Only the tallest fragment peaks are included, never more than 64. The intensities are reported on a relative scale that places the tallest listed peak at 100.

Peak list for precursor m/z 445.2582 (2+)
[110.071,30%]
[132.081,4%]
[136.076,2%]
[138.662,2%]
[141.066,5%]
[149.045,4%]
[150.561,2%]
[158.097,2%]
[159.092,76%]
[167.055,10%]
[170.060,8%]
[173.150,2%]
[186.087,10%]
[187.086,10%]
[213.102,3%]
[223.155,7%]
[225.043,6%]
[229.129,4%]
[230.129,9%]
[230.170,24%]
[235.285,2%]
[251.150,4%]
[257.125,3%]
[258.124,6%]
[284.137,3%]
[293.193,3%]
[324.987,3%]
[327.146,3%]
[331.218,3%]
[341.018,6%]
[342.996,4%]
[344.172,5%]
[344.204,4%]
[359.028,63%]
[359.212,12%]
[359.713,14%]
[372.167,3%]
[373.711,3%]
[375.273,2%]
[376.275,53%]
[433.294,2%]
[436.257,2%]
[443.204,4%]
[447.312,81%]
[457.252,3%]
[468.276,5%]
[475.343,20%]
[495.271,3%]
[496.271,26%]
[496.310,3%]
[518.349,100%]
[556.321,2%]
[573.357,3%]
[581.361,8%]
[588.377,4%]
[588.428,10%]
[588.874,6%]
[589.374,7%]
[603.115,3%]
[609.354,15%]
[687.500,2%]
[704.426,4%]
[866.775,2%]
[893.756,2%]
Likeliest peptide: GGAWAAK[+229.1629]
P(correct): 80%
Neutral mass: 888.502 Da
Peak identities: 518.35: y3, 447.31: y2, 159.09: Imm-W, 376.28: y1, 230.17: cleaved tag, 186.09: b3, 230.13: int(AW-CO), 258.12: int(AW), 344.17: a4, 704.43: y4, 344.20: y4-NH3++, 443.20: b5, 372.17: b4, 436.26: parent-H2O++

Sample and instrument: Organism of origin: Felis catus. Sample conditions: material: kidney medulla. Digest: trypsin. Acquired on Orbitrap Fusion Lumos.